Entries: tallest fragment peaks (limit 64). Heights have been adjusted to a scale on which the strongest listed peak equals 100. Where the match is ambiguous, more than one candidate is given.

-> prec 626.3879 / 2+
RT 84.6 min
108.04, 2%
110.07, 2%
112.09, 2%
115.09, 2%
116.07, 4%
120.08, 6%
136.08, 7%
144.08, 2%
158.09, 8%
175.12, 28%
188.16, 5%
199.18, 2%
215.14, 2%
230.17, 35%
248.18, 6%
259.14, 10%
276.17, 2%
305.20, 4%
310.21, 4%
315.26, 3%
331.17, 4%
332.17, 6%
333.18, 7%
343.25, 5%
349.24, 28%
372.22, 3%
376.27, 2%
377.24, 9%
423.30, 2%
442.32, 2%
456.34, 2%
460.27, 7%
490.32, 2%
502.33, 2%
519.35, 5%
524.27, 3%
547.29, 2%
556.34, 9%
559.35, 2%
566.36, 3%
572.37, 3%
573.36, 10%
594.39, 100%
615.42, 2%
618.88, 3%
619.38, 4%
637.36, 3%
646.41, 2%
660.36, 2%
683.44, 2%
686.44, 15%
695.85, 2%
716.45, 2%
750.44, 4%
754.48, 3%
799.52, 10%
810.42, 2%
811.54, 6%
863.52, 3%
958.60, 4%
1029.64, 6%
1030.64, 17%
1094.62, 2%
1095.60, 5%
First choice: [TMT6plex]-FM[Oxidation]ILLLTR, 99%
Modifications: a TMT 6/10/11-plex tag on the N-terminus and oxidation on M2
Matched intensity: 66%
Bonds covered: 7 of 7
Species: Mus musculus
Order not fixed by the main ion series: none
Assigned peaks: 175.12 is y(1) +R, 276.17 is y(2) +T, 502.33 is y(4) +LL, 615.42 is y(5) +L, 377.24 is b(1) +[TMT6plex]-F, 524.27 is b(2) +M[Oxidation], 637.36 is b(3) +I, 750.44 is b(4) +L, 863.52 is b(5) +L, 158.09 is y(1)-NH3, 259.14 is y(2)-NH3, 372.22 is y(3)-NH3, 811.54 is y(7)-CH4SO, 460.27 is b(2)-CH4SO, 573.36 is b(3)-CH4SO, 686.44 is b(4)-CH4SO, 799.52 is b(5)-CH4SO, 958.60 is b(6)-H2O, 349.24 is a(1), 594.39 is parent-CH4SO++, 112.09 is R-NH3 immonium, 120.08 is F immonium, 230.17 is intact tag

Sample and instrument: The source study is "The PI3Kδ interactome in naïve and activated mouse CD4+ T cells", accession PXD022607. The sample under study is from Mus musculus. The sample: material: CD4+ T cell blasts; extract: streptavidin affinity purification; mixed: p110δ-AviTag vs control pull-down, unstimulated vs TCR-stimulated. Digestion was done with trypsin. The instrument in this experiment was Q Exactive Plus; ions were fragmented by HCD.